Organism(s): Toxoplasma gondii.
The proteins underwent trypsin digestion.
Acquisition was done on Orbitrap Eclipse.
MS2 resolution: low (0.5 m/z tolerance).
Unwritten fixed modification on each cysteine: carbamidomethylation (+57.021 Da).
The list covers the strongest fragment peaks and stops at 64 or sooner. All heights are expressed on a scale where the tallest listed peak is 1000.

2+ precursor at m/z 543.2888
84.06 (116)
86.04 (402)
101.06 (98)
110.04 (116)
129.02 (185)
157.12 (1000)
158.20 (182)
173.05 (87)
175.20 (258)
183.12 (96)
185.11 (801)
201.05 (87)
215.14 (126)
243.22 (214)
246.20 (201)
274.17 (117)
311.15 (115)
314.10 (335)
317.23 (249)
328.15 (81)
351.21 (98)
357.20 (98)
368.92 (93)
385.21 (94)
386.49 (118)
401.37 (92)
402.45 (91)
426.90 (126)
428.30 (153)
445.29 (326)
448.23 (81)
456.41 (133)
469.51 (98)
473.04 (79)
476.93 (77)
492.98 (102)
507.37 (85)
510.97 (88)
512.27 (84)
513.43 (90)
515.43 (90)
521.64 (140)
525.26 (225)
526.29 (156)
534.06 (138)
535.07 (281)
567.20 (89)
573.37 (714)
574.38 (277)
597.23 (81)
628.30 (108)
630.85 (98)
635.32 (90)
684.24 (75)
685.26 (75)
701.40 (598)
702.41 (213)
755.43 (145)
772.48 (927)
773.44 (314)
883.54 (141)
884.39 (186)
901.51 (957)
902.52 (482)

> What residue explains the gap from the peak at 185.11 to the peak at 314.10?
The two peaks differ by 128.99; this matches glutamate (E), residue mass 129.04.

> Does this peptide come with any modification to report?
No modification to report.

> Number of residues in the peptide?
10 residues.

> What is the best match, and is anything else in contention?
ALEAQQQAAR
ID confidence: firm
Next best: -

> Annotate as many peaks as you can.
a2 or y1-H2O 157.12
y8 901.51
y7 772.48
b2 185.11
y5 573.37
y6 701.40
y8 isotope 902.52
Imm-L/I 86.04
b3 314.10
y4 445.29
y7 isotope 773.44
y5 isotope 574.38
y1 175.20
y3 317.23
y6 isotope 702.41
y2 246.20
y4-NH3 428.30
y7-NH3 755.43
a9 or y8-H2O 883.54
a4 357.20
y6++ 351.21
b4 385.21
b5 513.43
y6-NH3 684.24

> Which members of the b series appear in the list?
b2, b3, b4 and b5.

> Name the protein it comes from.
Uncharacterized protein (TGME49_257370, A0A125YUP8), residues 375 to 384.

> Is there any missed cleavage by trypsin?
It has none.

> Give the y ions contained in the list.
y1, y2, y3, y4, y5, y6, y7 and y8.